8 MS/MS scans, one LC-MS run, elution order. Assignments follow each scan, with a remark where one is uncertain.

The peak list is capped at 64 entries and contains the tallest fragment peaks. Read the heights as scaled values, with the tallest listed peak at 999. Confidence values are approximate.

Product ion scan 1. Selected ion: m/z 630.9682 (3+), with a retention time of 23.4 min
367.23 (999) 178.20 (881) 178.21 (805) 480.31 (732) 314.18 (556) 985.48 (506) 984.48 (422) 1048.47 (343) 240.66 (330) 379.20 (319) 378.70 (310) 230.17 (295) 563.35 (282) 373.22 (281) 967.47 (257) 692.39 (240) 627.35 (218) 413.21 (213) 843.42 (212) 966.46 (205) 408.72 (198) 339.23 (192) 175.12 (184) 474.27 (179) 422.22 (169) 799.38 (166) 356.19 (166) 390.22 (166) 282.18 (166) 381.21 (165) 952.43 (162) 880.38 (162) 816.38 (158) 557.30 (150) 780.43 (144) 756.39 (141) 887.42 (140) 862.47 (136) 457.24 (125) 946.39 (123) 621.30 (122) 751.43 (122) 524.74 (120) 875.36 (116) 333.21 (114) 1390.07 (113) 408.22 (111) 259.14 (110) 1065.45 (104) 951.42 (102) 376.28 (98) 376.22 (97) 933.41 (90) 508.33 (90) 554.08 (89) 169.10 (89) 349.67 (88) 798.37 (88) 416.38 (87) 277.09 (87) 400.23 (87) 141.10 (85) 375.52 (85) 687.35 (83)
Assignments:
175.12,y1
373.22,y3
474.27,y4
880.38,y7
951.42,y8
1048.47,y9
524.74,y9++
367.23,b1
480.31,b2
240.66,b2++
627.35,b3
314.18,b3++
756.39,b4
378.70,b4++
843.42,b5
422.22,b5++
259.14,y2-NH3
356.19,y3-NH3
457.24,y4-NH3
933.41,y8-H2O
563.35,b3-CH4SO
692.39,b4-CH4SO
413.21,b5-H2O++
339.23,a1
141.10,int PA-CO
169.10,int PA
277.09,int M[Oxidation]E
230.17,intact tag
Best match: [TMT6plex]-HLM[Oxidation]ESPANEM[Dioxidation]TPTR
P(correct): 0.85
Chemical formula: C74[13C]4H128N21[15N]O28S2
Precursor mass error: +0.7 ppm

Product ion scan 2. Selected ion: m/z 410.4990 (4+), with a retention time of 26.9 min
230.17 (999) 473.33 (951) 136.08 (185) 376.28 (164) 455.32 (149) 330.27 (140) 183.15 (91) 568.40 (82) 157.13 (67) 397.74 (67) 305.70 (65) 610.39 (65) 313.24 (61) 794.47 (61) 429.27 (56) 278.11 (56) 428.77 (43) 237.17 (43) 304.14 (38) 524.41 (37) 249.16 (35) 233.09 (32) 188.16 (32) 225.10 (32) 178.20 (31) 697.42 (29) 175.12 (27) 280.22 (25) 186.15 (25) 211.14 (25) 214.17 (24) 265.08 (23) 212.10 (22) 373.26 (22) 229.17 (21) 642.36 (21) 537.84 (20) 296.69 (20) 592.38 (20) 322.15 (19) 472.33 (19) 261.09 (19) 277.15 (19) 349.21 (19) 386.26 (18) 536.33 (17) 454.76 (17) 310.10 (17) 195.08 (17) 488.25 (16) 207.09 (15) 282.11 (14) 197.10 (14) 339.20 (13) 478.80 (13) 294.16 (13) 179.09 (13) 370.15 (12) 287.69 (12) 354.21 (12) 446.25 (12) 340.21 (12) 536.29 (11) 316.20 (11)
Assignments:
376.28,y1
473.33,y2
237.17,y2++
610.39,y3
305.70,y3++
697.42,y4
349.21,y4++
794.47,y5
397.74,y5++
454.76,y6++
536.29,y7++
455.32,b2
568.40,b3
592.38,y3-H2O
340.21,y4-H2O++
446.25,y6-NH3++
330.27,a1
183.15,int PI-CO
197.10,int SH-CO
207.09,int SH-H2O
211.14,int PI
212.10,int NP
225.10,int SH
249.16,int IY-CO
277.15,int IY
278.11,int YN
304.14,int PSH-H2O
322.15,int PSH
488.25,int PIYN
136.08,imm Y
230.17,intact tag
Best match: K[TMT6plex]PIYNPSHPK[TMT6plex]
P(correct): 0.98
Chemical formula: C71[13C]8H125N17[15N]2O18
Precursor mass error: +0.6 ppm

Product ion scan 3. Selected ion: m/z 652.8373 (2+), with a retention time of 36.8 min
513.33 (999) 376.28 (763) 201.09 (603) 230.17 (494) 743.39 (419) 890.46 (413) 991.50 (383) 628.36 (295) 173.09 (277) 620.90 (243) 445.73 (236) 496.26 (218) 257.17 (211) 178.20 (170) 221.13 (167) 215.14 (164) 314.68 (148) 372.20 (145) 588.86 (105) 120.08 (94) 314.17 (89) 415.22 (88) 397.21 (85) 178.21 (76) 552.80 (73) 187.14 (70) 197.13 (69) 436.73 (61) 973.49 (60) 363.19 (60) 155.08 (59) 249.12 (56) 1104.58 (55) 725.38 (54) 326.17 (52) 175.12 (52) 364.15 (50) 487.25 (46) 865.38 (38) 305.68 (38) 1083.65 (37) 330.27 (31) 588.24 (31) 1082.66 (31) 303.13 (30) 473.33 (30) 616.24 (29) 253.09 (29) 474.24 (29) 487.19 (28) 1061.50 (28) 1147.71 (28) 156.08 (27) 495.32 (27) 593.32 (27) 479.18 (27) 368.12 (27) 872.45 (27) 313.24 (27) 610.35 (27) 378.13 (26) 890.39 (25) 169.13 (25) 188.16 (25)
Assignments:
376.28,y1
513.33,y2
628.36,y3
743.39,y4
372.20,y4++
890.46,y5
445.73,y5++
991.50,y6
496.26,y6++
1104.58,y7
552.80,y7++
201.09,b2
314.17,b3
415.22,b4
495.32,y2-H2O
610.35,y3-H2O
725.38,y4-H2O
363.19,y4-H2O++
872.45,y5-H2O
436.73,y5-H2O++
973.49,y6-H2O
487.25,y6-H2O++
397.21,b4-H2O
173.09,a2
187.14,int IT-CO
197.13,int IT-H2O
215.14,int IT
221.13,int TF-CO
249.12,int TF
253.09,int DH
364.15,int TFD
368.12,int DDH
378.13,int FDD
479.18,int TFDD
120.08,imm F
230.17,intact tag
Best match: AEITFDDHK[TMT6plex]
P(correct): 0.99
Chemical formula: C55[13C]4H90N13[15N]O19
Precursor mass error: -0.8 ppm

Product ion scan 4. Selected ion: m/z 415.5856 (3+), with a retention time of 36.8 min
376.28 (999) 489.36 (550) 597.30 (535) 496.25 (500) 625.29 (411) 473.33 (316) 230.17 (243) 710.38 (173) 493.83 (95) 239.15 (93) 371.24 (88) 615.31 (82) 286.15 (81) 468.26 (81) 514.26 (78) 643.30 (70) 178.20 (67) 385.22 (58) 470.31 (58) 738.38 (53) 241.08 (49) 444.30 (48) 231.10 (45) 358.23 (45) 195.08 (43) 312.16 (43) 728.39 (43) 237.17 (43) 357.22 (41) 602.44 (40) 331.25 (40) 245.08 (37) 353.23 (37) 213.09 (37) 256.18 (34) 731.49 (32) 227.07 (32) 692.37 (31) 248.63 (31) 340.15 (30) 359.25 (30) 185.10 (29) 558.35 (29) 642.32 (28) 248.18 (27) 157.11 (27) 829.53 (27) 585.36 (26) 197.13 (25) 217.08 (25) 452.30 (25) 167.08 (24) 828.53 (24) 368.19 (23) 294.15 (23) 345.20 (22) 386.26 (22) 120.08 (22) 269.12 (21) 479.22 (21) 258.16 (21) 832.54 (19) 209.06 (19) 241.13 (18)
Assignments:
376.28,y1
489.36,y2
602.44,y3
731.49,y4
444.30,y5++
493.83,y6++
558.35,y7++
514.26,b4
643.30,b5
359.25,y1-NH3
241.08,b2-H2O
340.15,b3-H2O
496.25,b4-H2O
248.63,b4-H2O++
625.29,b5-H2O
738.38,b6-H2O
231.10,a2
615.31,a5
256.18,int VR
258.16,int RE-CO
286.15,int RE
385.22,int EVR
230.17,intact tag
Best match: EEVREILK[TMT6plex]
P(correct): 0.99
Chemical formula: C52[13C]4H98N13[15N]O17
Precursor mass error: +0.9 ppm

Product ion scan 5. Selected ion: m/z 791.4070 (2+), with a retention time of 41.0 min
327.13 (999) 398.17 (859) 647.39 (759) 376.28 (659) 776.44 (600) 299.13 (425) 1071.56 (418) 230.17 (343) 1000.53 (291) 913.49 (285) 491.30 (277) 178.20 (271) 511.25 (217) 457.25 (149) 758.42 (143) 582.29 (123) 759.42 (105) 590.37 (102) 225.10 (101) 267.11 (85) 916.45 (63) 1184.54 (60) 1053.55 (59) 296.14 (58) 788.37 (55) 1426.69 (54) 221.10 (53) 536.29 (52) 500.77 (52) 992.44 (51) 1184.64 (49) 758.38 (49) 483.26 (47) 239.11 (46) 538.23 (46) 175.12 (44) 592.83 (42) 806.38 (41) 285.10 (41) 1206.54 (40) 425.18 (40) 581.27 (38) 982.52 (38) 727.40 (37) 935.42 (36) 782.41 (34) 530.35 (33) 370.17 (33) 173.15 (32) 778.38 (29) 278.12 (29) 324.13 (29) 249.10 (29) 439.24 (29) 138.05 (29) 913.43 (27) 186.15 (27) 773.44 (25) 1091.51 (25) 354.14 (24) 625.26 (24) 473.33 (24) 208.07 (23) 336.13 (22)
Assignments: none
Best match: no reliable match

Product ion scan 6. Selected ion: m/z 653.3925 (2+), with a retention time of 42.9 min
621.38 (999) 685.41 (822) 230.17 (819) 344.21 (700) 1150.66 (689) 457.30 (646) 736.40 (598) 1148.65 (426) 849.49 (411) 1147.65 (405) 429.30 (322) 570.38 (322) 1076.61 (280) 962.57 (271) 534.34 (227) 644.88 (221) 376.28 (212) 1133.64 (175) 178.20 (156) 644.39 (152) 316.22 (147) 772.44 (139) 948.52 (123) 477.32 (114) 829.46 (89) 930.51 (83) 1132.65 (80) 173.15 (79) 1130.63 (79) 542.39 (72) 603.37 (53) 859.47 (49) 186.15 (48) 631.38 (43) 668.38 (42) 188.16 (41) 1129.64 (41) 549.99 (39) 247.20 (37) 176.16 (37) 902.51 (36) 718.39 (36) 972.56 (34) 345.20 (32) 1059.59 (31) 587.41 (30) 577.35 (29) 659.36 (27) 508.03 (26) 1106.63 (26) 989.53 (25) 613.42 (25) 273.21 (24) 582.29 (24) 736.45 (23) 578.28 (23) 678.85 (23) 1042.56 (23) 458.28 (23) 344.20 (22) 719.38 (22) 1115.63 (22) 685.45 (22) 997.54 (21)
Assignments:
376.28,y1
477.32,y2
534.34,y3
621.38,y4
736.40,y5
849.49,y6
962.57,y7
344.21,b1
457.30,b2
570.38,b3
685.41,b4
772.44,b5
829.46,b6
930.51,b7
603.37,y4-H2O
718.39,y5-H2O
719.38,y5-NH3
668.38,b4-NH3
316.22,a1
429.30,a2
542.39,a3
902.51,a7
644.39,parent-H2O++
644.88,parent-NH3++
230.17,intact tag
Best match: [TMT6plex]-NLIDSGTK[TMT6plex]
P(correct): 0.99
Chemical formula: C51[13C]8H102N12[15N]2O18
Precursor mass error: -0.1 ppm

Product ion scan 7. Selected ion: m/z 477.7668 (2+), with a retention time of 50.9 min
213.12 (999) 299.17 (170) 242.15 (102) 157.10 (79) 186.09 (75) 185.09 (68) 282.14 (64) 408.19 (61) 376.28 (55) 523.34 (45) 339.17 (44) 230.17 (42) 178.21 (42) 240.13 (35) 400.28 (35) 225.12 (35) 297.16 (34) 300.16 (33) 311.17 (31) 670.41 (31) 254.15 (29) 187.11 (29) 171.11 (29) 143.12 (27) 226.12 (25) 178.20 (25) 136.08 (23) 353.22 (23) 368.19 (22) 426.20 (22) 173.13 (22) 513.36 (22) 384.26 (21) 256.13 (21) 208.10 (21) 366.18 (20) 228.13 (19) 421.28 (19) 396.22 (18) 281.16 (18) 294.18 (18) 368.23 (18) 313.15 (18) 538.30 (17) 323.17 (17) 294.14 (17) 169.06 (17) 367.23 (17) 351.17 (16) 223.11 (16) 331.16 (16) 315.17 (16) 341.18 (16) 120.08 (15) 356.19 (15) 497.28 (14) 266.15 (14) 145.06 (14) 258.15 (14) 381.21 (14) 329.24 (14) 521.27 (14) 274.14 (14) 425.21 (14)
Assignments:
213.12,y2
300.16,y3
242.15,b2
299.17,b3
381.21,y4-H2O
225.12,b2-NH3
281.16,b3-H2O
282.14,b3-NH3
538.30,b6-H2O
143.12,int GL-CO
145.06,int GS
157.10,int SP-CO
171.11,int GL
185.09,int SP
186.09,int QG
187.11,int SV
228.13,int GLG
240.13,int LGS-H2O
256.13,int SVS-H2O
258.15,int LGS
274.14,int SVS
315.17,int GLGS
331.16,int GSVS
356.19,int QGLG
Best match: LQGLGSVSPP
P(correct): 0.35

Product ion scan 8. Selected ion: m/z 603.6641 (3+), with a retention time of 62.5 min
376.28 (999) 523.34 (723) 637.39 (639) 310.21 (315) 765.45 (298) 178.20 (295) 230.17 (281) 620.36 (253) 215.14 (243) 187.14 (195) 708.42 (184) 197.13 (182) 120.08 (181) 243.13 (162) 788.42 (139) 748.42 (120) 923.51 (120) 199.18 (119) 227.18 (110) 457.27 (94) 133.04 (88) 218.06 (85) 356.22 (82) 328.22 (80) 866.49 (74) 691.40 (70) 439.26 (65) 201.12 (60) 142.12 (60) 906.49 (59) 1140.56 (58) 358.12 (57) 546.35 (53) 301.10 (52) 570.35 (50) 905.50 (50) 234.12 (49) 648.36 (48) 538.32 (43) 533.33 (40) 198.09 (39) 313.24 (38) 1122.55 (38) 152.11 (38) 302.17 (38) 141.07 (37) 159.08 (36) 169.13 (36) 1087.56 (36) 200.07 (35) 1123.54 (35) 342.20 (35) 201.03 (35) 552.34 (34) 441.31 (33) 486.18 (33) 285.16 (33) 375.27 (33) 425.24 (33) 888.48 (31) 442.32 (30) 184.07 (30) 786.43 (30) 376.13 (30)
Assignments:
376.28,y1
523.34,y2
637.39,y3
708.42,y4
765.45,y5
866.49,y6
923.51,y7
1140.56,y9
215.14,b2
328.22,b3
441.31,b4
570.35,b5
620.36,y3-NH3
691.40,y4-NH3
748.42,y5-NH3
425.24,y6-NH3++
905.50,y7-H2O
906.49,y7-NH3
1122.55,y9-H2O
1123.54,y9-NH3
197.13,b2-H2O
310.21,b3-H2O
552.34,b5-H2O
187.14,a2
141.07,int GT-H2O
159.08,int GT
199.18,int LL-CO
218.06,int GC[Carbamidomethyl]
227.18,int LL
243.13,int LE
342.20,int LEV
356.22,int LLE
376.13,int GC[Carbamidomethyl]GT
457.27,int TLLE
120.08,imm F
133.04,imm C(cam)
230.17,intact tag
Best match: LTLLEVGC[Carbamidomethyl]GTGANFK[TMT6plex]
P(correct): 0.99
Chemical formula: C77[13C]4H134N19[15N]O24S
Precursor mass error: -0.0 ppm

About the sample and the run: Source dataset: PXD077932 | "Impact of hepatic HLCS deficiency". Taxonomy: Mus musculus. Experimental condition: run type: fraction series; material: liver; genotype: Hlcs floxed; time: 24 h fasted; tmt mix: eGFP-injected control and iCre-injected Hlcs liver knockout; fraction: 6. Protease for the digest: trypsin. Fragmentation: HCD; instrument: Orbitrap Fusion Lumos.